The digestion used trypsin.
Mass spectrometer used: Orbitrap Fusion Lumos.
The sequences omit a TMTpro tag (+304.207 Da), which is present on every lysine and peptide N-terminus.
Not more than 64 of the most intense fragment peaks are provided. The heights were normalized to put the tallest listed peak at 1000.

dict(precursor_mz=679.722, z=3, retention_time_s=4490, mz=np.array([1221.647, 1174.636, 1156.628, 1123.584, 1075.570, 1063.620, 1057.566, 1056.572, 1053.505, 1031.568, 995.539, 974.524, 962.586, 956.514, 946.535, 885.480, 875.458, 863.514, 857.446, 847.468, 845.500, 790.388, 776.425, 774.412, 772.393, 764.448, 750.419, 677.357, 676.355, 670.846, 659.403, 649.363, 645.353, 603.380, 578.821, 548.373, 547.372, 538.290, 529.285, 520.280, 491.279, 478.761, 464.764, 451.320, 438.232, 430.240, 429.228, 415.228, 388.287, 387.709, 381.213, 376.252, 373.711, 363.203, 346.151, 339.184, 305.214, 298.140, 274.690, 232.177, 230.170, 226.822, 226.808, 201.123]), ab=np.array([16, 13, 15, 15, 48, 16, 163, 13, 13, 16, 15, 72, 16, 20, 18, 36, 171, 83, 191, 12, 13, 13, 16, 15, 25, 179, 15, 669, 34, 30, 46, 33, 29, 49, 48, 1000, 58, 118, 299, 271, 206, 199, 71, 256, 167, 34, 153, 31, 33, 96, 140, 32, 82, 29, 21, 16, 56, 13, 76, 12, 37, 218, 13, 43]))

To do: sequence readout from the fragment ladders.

The precursor sits at m/z 679.722 with charge 3+, so the neutral mass is 2036.144 Da.

Stepping through the y ions from the C-terminus, beginning from water plus a proton (19.018):
y1 451.320: +432.302 = K(+304.21)
y2 548.373: +97.053 = P
y4 764.448: +216.075 = a gap that fits C + L/I, or D + T, or E + S (order open)
y5 863.514: +99.066 = V
y6 962.586: +99.072 = V
From the last y ion to the whole peptide (MH+): 1074.57 = unidentified residues

For the b series, read from the N-terminus and start from a proton (1.007):
b1 376.252: +375.245 = A with the terminal +304.21
b2 491.279: +115.027 = D
b3 677.357: +186.078 = W
b4 774.412: +97.055 = P
b5 875.458: +101.046 = T
b6 974.524: +99.066 = V
b7 1075.570: +101.046 = T
b8 1174.636: +99.066 = V

These steps get as far as ADWPTVTVV[gap 216.075]PK, leaving the gaps open.

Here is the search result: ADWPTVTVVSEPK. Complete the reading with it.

SE weighs 216.075, for the gap of 216.075.
Calculated mass 2036.144 Da; observed 2036.144 Da.

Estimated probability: 0.99
Peak assignments: 548.373 = y2+, 677.357 = b3+, 451.320 = y1+, 491.279 = b2+, 857.446 = b5-H2O+, 764.448 = y4+, 875.458 = b5+, 1057.566 = b7-H2O+, 863.514 = y5+, 274.690 = y2++, 974.524 = b6+, 305.214 = cleaved tag, 1075.570 = b7+, 659.403 = y3-H2O+, 201.123 = internal TV, 649.363 = a3+, 376.252 = b1+, 956.514 = b6-H2O+, 946.535 = a6+, 962.586 = y6+, 774.412 = b4+, 1156.628 = b8-H2O+, 845.500 = y5-H2O+, 1174.636 = b8+, 847.468 = a5+